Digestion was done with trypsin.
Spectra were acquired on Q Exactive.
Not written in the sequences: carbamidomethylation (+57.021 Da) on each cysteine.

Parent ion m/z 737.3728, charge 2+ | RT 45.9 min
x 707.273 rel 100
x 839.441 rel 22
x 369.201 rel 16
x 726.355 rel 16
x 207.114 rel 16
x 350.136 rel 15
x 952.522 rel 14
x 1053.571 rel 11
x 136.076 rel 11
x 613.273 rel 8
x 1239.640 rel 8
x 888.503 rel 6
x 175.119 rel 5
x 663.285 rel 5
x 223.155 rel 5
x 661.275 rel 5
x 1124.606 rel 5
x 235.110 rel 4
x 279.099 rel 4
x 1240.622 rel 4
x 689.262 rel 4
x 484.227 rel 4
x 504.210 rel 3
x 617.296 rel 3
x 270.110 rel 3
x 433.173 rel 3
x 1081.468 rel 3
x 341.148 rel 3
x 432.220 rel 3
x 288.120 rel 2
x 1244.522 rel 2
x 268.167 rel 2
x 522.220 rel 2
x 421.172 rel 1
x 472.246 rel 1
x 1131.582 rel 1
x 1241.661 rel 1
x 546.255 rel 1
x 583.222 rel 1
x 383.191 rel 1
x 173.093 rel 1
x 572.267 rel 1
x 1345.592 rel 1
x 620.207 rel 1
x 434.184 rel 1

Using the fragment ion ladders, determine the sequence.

From precursor m/z 737.3728 and charge 2+, the neutral mass comes to 1472.731 Da.

Take water plus a proton (19.018) as the start and read the y series from the C-terminus:
y1 175.119: +156.101 = R
y3 369.201: +194.082 = a gap that fits G + H (order open)
y4 484.227: +115.026 = D
y5 613.273: +129.046 = E
y6 726.355: +113.082 = L/I
y7 839.441: +113.086 = L/I
y8 952.522: +113.081 = L/I
y9 1053.571: +101.049 = T
y10 1124.606: +71.035 = A
y11 1239.640: +115.034 = D
Intact peptide (MH+) less the final y ion: 234.10 = a gap that fits A + Y, or F + S, or H + P (order open)

b ladder (N-terminus first), start = proton (1.007):
b2 235.110: +234.103 = a gap that fits A + Y, or F + S, or H + P (order open)
b3 350.136: +115.026 = D
b4 421.172: +71.036 = A
b5 522.220: +101.048 = T

So far the sequence reads [gap 234.103]DATLLLED[gap 194.082]R, with masses in place of the unread parts. Mass does not tell L from I, so L stands for either.

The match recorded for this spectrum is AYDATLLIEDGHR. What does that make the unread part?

The gap of 234.103 is AY, calculated 234.100.
The gap of 194.082 is GH, calculated 194.080.
The whole peptide comes to 1472.726 Da, against 1472.731 measured.

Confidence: very strong, 99%
Peak annotations: 175.119 is y1+; 369.201 is y3+; 484.227 is y4+; 613.273 is y5+; 726.355 is y6+; 839.441 is y7+; 952.522 is y8+; 1053.571 is y9+; 1124.606 is y10+; 1239.640 is y11+; 235.110 is b2+; 350.136 is b3+; 421.172 is b4+; 522.220 is b5+; 504.210 is b5-H2O+; 617.296 is b6-H2O+; 207.114 is a2+; 173.093 is int. AT; 270.110 is int. DAT-H2O; 279.099 is int. YD; 288.120 is int. DAT; 136.076 is imm. Y